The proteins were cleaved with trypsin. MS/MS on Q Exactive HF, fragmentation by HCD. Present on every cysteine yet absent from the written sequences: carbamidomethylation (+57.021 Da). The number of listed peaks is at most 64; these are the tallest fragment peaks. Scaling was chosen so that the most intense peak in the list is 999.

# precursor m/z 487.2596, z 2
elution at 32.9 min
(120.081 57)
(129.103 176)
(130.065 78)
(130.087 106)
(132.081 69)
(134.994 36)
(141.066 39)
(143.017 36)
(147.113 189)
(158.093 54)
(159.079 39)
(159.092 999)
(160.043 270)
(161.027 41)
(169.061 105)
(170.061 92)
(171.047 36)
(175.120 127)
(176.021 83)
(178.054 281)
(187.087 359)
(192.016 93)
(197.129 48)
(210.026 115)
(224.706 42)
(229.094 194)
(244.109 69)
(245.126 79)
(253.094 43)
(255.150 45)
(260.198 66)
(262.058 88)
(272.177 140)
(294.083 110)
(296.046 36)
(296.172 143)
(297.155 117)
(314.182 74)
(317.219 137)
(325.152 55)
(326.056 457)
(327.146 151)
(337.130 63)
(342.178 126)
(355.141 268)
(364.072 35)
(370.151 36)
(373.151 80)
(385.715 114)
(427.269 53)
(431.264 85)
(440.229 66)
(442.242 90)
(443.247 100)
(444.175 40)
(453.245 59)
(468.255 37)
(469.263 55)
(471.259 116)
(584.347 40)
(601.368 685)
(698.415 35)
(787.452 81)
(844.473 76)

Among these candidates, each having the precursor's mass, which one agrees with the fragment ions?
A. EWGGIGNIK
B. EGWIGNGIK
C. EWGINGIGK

Answer: B
Matched b and y ions stand at 6 for A, 8 for B and 5 for C.

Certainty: very strong, 99%
Peaks accounted for: 147.113 is y1 | 260.198 is y2 | 317.219 is y3 | 431.264 is y4 | 601.368 is y6 | 787.452 is y7 | 844.473 is y8 | 373.151 is b3 | 129.103 is y1-H2O | 130.087 is y1-NH3 | 471.259 is y5-NH3 | 584.347 is y6-NH3 | 385.715 is y7-NH3++ | 169.061 is b2-H2O | 355.141 is b3-H2O | 159.079 is a2 | 229.094 is internal-GNG | 244.109 is internal-GW | 342.178 is internal-IGNG | 159.092 is immonium W